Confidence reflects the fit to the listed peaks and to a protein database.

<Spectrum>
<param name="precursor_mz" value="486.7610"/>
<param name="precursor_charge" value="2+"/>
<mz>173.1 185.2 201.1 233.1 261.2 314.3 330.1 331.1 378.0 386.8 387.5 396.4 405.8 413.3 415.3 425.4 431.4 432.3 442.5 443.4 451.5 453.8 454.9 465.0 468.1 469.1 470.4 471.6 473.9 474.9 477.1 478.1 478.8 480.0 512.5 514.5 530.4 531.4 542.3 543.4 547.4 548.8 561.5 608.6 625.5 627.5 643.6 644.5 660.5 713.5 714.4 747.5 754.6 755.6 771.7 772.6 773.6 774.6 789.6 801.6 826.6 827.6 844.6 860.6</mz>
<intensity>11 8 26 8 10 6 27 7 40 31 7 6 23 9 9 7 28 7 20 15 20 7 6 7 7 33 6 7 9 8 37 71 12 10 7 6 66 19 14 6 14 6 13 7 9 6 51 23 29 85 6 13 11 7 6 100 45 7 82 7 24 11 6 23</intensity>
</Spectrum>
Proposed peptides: {"AEEIVFHK": "99%"}
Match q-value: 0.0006
Observed mass: 971.507 Da
Order not shown by the fragments: F6-H7
Fragment assignments: 431.4 y(3), 530.4 y(4), 643.6 y(5), 772.6 y(6), 386.8 y(6) 2+, 451.5 y(7) 2+, 201.1 b(2), 330.1 b(3), 542.3 b(5), 826.6 b(7), 413.3 y(3)-H2O, 512.5 y(4)-H2O, 754.6 y(6)-H2O, 425.4 b(4)-H2O, 173.1 a(2), 514.5 a(5), 478.1 parent-H2O 2+, 432.3 y(3) isotope, 531.4 y(4) isotope, 543.4 b(5) isotope, 644.5 y(5) isotope, 773.6 y(6) isotope, 827.6 b(7) isotope

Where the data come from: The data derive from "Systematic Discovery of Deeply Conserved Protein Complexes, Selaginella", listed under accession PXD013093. The sample was prepared from Selaginella moellendorffii. The proteins underwent trypsin digestion. The data come from Orbitrap Fusion Lumos. Fragments were measured at unit resolution, so match them within 0.5 m/z.